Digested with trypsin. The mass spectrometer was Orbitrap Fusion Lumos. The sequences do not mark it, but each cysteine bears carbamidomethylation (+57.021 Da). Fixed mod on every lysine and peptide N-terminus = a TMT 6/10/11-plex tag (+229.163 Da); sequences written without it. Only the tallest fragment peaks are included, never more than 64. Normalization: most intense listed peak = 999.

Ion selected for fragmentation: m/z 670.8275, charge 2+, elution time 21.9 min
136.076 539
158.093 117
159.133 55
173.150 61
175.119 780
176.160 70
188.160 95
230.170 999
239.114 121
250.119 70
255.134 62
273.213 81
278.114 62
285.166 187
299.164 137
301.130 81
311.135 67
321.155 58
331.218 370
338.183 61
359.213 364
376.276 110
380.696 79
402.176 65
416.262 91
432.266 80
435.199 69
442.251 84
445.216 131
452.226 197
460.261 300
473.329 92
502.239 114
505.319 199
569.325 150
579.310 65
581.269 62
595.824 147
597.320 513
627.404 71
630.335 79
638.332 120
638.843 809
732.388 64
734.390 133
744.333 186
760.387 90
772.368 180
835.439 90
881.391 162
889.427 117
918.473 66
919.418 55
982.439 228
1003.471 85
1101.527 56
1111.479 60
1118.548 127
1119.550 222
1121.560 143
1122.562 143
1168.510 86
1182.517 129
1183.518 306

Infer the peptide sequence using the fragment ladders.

Precursor m/z = 670.8275, charge = 2+, neutral mass = 1339.640 Da.

y ladder, starting at 19.018 for water plus a proton, read from the C-terminus:
y1 175.119: +156.101 = R
y2 338.183: +163.064 = Y
y3 452.226: +114.043 = N
y4 581.269: +129.043 = E
y5 744.333: +163.064 = Y
y6 881.391: +137.058 = H
y7 982.439: +101.048 = T
Remainder from the last y ion to MH+: 358.21 = E with the terminal +229.16

b series, read from the N-terminus, starting from a proton (1.007):
b1 359.213: +358.206 = E with the terminal +229.16
b2 460.261: +101.048 = T
b3 597.320: +137.059 = H
b4 760.387: +163.067 = Y
b5 889.427: +129.040 = E
b6 1003.471: +114.044 = N
Step from the last b ion to MH+ less water: 319.17 = a gap that may be R + Y (this step gives no order)

It matches ETHYENYR, which is 1339.636 Da by calculation.

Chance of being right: 0.99
What each peak is: [(175.119, "y1 +R"), (338.183, "y2 +Y"), (452.226, "y3 +N"), (581.269, "y4 +E"), (744.333, "y5 +Y"), (881.391, "y6 +H"), (982.439, "y7 +T"), (359.213, "b1 +E"), (460.261, "b2 +T"), (597.320, "b3 +H"), (760.387, "b4 +Y"), (380.696, "b4(2+)"), (889.427, "b5 +E"), (445.216, "b5(2+)"), (1003.471, "b6 +N"), (502.239, "b6(2+)"), (158.093, "y1-NH3"), (321.155, "y2-NH3"), (435.199, "y3-NH3"), (442.251, "b2-H2O"), (579.310, "b3-H2O"), (331.218, "a1"), (432.266, "a2"), (569.325, "a3"), (732.388, "a4"), (239.114, "TH internal"), (250.119, "NY-CO internal"), (278.114, "NY internal"), (301.130, "HY internal"), (402.176, "THY internal"), (136.076, "imm(Y)"), (230.170, "cleaved tag")]